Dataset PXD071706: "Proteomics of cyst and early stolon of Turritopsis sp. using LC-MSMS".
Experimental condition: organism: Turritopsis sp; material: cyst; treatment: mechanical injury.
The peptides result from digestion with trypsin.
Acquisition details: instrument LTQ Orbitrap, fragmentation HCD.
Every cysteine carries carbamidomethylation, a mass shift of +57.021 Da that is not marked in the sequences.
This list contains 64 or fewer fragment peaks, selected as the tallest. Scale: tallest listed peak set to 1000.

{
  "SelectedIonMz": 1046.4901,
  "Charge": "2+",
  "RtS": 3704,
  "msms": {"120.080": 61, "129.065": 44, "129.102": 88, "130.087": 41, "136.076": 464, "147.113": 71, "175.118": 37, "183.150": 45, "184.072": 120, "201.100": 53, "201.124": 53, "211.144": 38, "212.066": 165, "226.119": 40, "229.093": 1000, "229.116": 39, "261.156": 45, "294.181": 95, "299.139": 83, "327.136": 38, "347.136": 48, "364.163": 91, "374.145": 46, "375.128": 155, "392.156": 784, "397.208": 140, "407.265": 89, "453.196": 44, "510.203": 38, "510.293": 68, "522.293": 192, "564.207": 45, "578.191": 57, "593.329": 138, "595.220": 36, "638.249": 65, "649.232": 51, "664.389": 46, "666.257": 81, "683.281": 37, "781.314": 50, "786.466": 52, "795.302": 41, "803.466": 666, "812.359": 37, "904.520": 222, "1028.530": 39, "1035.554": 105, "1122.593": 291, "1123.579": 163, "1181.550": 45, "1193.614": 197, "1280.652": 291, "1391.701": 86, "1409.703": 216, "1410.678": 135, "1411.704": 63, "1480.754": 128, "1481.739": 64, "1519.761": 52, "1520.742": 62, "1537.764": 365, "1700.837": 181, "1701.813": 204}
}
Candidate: no reliable match